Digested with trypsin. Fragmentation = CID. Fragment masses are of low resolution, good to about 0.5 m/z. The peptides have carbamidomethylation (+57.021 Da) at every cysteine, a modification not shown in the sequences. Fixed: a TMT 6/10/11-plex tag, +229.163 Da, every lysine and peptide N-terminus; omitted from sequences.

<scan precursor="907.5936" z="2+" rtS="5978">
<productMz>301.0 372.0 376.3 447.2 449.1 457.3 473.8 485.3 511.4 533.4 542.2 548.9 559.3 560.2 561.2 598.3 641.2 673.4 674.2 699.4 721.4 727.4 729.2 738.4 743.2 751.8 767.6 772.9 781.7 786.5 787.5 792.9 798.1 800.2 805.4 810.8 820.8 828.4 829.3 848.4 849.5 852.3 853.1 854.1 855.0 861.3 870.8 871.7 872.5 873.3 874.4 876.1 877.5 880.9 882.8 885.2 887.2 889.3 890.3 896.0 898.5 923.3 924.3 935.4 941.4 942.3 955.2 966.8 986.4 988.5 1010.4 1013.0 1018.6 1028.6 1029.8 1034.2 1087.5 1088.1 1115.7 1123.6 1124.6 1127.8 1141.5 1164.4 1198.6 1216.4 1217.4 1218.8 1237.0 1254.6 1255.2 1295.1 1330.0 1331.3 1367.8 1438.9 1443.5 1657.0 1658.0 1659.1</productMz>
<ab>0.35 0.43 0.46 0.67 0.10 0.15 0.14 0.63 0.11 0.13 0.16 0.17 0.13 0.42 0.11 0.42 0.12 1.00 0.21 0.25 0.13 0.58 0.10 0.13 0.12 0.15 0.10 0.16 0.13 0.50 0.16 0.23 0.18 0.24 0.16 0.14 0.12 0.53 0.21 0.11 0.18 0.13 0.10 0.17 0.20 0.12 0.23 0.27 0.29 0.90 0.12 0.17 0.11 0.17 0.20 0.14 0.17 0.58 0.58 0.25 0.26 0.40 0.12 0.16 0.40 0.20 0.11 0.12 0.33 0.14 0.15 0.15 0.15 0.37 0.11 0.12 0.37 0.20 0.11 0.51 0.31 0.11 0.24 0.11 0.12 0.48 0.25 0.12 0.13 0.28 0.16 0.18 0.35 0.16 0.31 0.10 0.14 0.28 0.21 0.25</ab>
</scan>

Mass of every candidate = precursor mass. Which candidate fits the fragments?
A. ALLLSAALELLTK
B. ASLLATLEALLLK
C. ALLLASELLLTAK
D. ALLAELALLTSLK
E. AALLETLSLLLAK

Pick E, AALLETLSLLLAK.

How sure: very high, 99%
Labelled peaks: {"673.4": "y4", "873.3": "y6", "447.2": "y2", "485.3": "b3", "727.4": "b5", "828.4": "b6", "1123.6": "b9-H2O", "786.5": "y5", "1216.4": "y9", "376.3": "y1", "372.0": "b2", "560.2": "y3", "598.3": "b4", "941.4": "b7", "1028.6": "b8", "1087.5": "y8", "301.0": "b1", "1330.0": "y10", "986.4": "y7", "1124.6": "b9-H2O iso1", "1367.8": "b11", "1254.6": "b10", "898.5": "parent-H2O++", "699.4": "a5", "1217.4": "y9 iso1", "1141.5": "b9", "829.3": "b6 iso1", "674.2": "y4 iso1", "942.3": "b7 iso1", "542.2": "y3-H2O", "787.5": "y5 iso1", "457.3": "a3", "874.4": "y6 iso1", "561.2": "y3 iso1", "1438.9": "b12"}